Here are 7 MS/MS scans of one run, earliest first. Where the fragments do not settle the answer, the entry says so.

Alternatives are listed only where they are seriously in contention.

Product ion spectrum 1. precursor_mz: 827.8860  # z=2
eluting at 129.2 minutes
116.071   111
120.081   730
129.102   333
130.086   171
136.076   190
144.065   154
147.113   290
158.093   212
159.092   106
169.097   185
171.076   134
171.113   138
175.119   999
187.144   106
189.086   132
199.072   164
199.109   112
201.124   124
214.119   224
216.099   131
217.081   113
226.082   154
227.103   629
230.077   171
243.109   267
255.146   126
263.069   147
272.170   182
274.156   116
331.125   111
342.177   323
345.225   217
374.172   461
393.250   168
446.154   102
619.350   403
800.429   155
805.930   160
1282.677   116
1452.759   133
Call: DTNDSGAVEFPEFVK [0.90]
Monoisotopic mass: 1653.7522 Da | Precursor error: +3.2 ppm | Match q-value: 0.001 | From protein: EF-hand domain-containing protein (CHLRE_03g178350v5, A0A2K3DXK0)
What each peak is:
120.081,Imm-F
129.102,y1-H2O
130.086,y1-NH3
147.113,y1
189.086,a2
199.072,b2-H2O
216.099,int(SGA)
217.081,b2
331.125,b3
374.172,int(EFP)
393.250,y3
446.154,b4
619.350,y5

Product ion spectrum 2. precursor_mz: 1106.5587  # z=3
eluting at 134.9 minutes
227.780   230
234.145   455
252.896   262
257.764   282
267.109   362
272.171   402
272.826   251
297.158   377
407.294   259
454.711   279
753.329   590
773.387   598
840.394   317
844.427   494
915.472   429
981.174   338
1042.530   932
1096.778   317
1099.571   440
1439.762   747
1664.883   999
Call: HEFGPANPGAAGATTTTAPQPTAAALAAAAAGAAGER isolated at M+1 [0.60]; alternatively something unlisted [0.40]
What each peak is:
267.109,b2
297.158,int(APQ)
753.329,b7
773.387,y9
844.427,y10
915.472,y11
1099.571,y13
1439.762,y17
1664.883,y19

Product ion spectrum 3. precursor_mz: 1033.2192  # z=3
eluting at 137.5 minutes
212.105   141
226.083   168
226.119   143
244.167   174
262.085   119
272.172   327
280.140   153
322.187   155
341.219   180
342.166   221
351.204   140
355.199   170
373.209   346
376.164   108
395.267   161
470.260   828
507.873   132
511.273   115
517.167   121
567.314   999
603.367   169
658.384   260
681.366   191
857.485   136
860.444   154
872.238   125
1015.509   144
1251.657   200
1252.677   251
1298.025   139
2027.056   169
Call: GSM(+15.99)NQNPLLAHAPLGTVKPVLFNNPPPEK isolated at M+1 [0.40]; alternatively GSM(+15.99)NQNPLLAHAPLGTVKPVLFN(+0.98)NPPPEK [0.10]; alternatively something unlisted [0.50]
Either deamidation, or the instrument picked a heavier isotope.
What each peak is, taking the likeliest candidate:
212.105,int(NP)
262.085,int(M(+15.99)N)
280.140,int(AHA)
322.187,int(LAH)
355.199,y3-H2O
373.209,y3
376.164,int(FNN)
395.267,int(PLLA)
470.260,y4
517.167,b5-NH3
567.314,y5
681.366,y6
1251.657,y11

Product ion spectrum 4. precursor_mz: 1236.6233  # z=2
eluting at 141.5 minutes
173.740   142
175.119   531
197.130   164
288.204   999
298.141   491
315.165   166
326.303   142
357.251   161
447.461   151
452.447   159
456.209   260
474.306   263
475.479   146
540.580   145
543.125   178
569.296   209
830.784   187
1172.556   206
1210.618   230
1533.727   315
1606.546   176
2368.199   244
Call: ASPAEILAADGATPTKDNC(+57.02)DSVIR [0.90]
Monoisotopic mass: 2471.1962 Da | Precursor error: +14.5 ppm | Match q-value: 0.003
What each peak is:
175.119,y1
288.204,y2
298.141,int(PAE)
456.209,b5
474.306,y4
569.296,b6
1533.727,y14

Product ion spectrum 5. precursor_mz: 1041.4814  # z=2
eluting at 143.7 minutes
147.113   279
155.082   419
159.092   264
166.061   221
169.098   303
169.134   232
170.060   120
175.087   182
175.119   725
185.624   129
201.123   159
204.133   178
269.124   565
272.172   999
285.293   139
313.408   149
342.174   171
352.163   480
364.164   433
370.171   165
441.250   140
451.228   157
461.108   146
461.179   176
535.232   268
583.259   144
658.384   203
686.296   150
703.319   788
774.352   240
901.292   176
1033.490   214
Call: PGNTVC(+57.02)FGFSAVAAPAGNC(+57.02)GK [0.90]
Monoisotopic mass: 2080.9459 Da | Precursor error: +1.1 ppm | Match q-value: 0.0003 | From protein: Pherophorin domain-containing protein (CHLRE_09g396100v5, A0A2K3DD77)
What each peak is:
147.113,y1
155.082,b2
169.098,int(AP)
201.123,int(TV)
204.133,y2
269.124,b3
342.174,a4
352.163,b4-H2O
364.164,y3
370.171,b4
451.228,b5-H2O
461.179,y4-NH3
535.232,y5
686.296,y7-NH3
703.319,y7
774.352,y8

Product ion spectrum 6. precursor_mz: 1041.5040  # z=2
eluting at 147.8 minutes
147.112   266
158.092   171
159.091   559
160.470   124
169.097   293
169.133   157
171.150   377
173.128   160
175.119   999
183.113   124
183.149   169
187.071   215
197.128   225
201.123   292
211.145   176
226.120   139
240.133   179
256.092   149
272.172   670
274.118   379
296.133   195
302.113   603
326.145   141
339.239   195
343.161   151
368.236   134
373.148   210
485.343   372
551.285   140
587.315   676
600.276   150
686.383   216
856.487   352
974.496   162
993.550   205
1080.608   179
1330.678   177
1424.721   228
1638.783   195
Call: DWAADVSDAASHAVVPLSDR [0.90]
Monoisotopic mass: 2080.9814 Da | Precursor error: +5.8 ppm | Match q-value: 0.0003 | From protein: Radial spoke protein 10 (CHLRE_16g690450v5, A0A2K3CU78)
What each peak is:
158.092,y1-NH3
159.091,Imm-W
169.133,int(VP-CO)
173.128,int(LS-CO)
175.119,y1
183.113,int(LS-H2O)
183.149,int(PL-CO)
187.071,int(AD)
197.128,int(VP)
201.123,int(LS)
211.145,int(PL)
274.118,a2
296.133,int(ASH)
302.113,b2
373.148,b3
587.315,y5
686.383,y6
856.487,y8
993.550,y9
1424.721,y14
1638.783,y16

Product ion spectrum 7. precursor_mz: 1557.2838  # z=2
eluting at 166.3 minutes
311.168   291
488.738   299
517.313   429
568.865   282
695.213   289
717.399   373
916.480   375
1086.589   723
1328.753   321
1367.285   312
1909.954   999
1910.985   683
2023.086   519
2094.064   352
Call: LLGASAGADEAAIGGGGM(+15.99)GGGVLEGLGAAAESAALR [0.60]; alternatively something unlisted [0.40]
What each peak is:
517.313,y5
717.399,y7
916.480,y10
1086.589,y12

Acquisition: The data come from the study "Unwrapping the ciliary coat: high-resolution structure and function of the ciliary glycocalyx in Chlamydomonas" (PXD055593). Species: Chlamydomonas reinhardtii. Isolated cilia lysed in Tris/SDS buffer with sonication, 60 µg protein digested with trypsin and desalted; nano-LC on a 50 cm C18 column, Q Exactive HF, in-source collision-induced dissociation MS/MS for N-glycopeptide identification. Conditions of this sample: strain: M32; genotype: wild type; material: isolated cilia. The proteins underwent trypsin digestion. The measurements used Q Exactive HF as the mass spectrometer and HCD for fragmentation.